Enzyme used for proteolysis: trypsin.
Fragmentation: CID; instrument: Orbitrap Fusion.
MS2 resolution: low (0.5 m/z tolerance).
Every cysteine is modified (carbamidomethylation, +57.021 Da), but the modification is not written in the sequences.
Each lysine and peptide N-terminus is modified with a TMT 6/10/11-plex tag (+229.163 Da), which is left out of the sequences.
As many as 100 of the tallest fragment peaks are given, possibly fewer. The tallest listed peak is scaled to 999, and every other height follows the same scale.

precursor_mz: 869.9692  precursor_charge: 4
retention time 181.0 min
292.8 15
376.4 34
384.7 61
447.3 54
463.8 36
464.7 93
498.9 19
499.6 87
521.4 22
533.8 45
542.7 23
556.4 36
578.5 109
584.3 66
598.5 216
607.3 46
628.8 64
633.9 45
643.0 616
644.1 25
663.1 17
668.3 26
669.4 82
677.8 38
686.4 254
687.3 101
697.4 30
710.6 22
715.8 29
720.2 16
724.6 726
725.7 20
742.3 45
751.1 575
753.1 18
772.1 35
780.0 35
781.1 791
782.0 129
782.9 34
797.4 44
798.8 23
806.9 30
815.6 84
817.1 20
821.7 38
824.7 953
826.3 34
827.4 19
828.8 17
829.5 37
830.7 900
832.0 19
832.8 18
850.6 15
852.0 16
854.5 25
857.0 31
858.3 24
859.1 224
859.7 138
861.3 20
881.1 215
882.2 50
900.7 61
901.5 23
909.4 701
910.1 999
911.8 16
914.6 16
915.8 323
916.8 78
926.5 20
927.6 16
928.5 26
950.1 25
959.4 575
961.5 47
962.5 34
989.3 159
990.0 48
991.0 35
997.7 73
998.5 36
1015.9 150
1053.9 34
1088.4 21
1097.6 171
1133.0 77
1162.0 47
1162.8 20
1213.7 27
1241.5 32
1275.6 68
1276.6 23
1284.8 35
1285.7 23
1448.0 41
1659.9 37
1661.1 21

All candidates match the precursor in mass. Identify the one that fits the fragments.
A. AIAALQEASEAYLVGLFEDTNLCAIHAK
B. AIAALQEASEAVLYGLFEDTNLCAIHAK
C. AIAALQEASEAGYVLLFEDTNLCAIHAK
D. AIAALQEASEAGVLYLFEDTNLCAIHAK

It is A, AIAALQEASEAYLVGLFEDTNLCAIHAK. b and y ions matched in the spectrum: 33 for A, 31 for B, 28 for C and 29 for D.

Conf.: 0.99
Fragment annotation: 824.7 [y12(2+)], 830.7 [b14(2+)], 781.1 [b13(2+)], 724.6 [b12(2+)], 909.4 [y14(2+)], 643.0 [b11(2+)], 959.4 [y15(2+)], 751.1 [y11(2+)], 915.8 [b16(2+)], 686.4 [y10(2+)], 859.1 [b15(2+)], 881.1 [y13(2+)], 1097.6 [y17(2+)], 989.3 [b17(2+)], 1015.9 [y16(2+) or y26-H2O(3+)], 578.5 [y8(2+)], 464.7 [y6(2+)], 499.6 [b8(2+)], 669.4 [b5], 997.7 [b8], 584.3 [y3], 447.3 [y2], 797.4 [b6], 1659.9 [b14], 556.4 [b4], 998.5 [b8 iso1], 1284.8 [b11], 376.4 [y1], 697.4 [y4], 1213.7 [b10], 928.5 [y6], 1285.7 [b11 iso1], 1661.1 [b14 iso1], 926.5 [b7]